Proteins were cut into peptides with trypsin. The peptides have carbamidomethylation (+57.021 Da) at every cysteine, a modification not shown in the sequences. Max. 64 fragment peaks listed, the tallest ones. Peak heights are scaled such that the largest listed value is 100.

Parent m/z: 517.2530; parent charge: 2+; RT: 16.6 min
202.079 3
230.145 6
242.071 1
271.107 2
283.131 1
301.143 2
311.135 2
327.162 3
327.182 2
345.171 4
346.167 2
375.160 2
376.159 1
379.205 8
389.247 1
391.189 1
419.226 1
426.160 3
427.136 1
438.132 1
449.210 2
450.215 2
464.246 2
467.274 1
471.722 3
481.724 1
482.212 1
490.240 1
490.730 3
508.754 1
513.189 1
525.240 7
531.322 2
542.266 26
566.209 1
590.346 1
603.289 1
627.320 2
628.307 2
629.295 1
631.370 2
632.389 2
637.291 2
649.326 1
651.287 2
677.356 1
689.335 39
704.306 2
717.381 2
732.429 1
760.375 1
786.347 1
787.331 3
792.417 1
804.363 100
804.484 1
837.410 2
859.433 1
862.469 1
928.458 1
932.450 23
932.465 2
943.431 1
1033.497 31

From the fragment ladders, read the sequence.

Given a precursor m/z of 517.2530 and a charge of 2+, the neutral mass equals 1032.491 Da.

y ladder, read from the C-terminal end, beginning with water plus a proton (19.018):
y ion 379.205: +360.187 = an unassigned stretch
y ion 542.266: +163.061 = Y
y ion 689.335: +147.069 = F
y ion 804.363: +115.028 = D
y ion 932.465: +128.102 = K
From the last y ion up to MH+: 101.03 = T

b series, read from the N-terminus, beginning at a proton (1.007):
b2 230.145: +229.138 = a gap, perhaps K + T
b3 345.171: +115.026 = D

Partial sequence: TKDFY[360.187].

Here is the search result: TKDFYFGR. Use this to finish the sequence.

FGR weighs 360.191, for the gap of 360.187.
Total: 1032.503 Da calculated, 1032.491 Da from the precursor.

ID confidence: high
Peak assignments: y6 804.36, y5 689.34, prec 1033.50, y4 542.27, y3 379.21, y4-NH3 525.24, b2 230.15, b3 345.17, y6-NH3 787.33, DFY internal 426.16, b3-H2O 327.16, FY internal 311.14, b5-H2O 637.29, y7 932.47, y6-H2O 786.35